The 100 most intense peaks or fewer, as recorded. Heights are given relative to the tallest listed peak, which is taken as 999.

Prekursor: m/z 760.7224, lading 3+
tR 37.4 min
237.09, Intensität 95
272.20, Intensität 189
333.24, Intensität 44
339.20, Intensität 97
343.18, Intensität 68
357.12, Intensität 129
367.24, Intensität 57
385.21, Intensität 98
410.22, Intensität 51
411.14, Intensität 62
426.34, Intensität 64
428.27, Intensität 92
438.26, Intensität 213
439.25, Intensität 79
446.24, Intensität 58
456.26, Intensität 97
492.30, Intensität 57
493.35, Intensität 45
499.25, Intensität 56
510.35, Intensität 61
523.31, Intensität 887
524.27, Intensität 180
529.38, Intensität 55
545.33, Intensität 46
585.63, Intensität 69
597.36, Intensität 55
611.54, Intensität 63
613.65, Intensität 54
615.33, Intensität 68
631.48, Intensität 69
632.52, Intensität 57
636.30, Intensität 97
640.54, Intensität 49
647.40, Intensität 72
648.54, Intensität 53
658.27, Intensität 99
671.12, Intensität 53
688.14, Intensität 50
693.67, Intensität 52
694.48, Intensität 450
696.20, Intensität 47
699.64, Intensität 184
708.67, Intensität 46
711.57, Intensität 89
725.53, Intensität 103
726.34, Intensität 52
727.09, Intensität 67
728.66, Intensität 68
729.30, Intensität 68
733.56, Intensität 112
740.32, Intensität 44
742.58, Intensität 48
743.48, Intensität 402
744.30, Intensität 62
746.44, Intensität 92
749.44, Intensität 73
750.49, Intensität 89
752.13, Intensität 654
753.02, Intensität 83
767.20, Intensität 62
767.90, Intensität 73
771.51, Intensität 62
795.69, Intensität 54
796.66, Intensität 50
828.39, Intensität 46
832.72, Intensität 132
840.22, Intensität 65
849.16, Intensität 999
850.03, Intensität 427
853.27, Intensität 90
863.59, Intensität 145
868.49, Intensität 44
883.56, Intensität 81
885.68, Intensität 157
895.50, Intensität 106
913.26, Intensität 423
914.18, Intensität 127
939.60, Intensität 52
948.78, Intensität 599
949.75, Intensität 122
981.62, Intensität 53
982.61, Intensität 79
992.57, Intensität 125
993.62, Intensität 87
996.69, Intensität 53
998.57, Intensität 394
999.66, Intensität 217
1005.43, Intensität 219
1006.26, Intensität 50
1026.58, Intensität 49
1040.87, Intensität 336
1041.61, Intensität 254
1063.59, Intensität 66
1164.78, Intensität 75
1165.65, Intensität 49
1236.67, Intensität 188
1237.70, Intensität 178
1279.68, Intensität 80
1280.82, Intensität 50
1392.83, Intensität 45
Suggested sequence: TVALAKPSDREQGQWYFQR
Confidence in the match: good
Other candidates: none close
Mods: none
Molecular formula: C102H154N30O30
Monoisotopic mass: 2279.1447 Da
Cleavages seen: 6 of 18
Protein: ADP/GDP-polyphosphate phosphotransferase (H641_01558, U1GJ79)
Residues: 125-143
Observed mass: 2279.145 Da
Assigned peaks:
272.20	b3
367.24	b4-H2O
385.21	b4
428.27	a5
438.26	b5-H2O
439.25	b5-H2O 13C
456.26	b5
694.48	y17³⁺
699.64	y10²⁺
750.49	b8-H2O
849.16	y13²⁺
883.56	b9
913.26	y14²⁺
948.78	y15²⁺
1005.43	y16²⁺
1040.87	y17²⁺

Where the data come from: The sample material stems from Cutibacterium granulosum DSM 20700. Protein cleavage by trypsin. Spectra were acquired by CID fragmentation; the instrument was Orbitrap Fusion Lumos. Expect fragment mass errors of up to 0.5 m/z.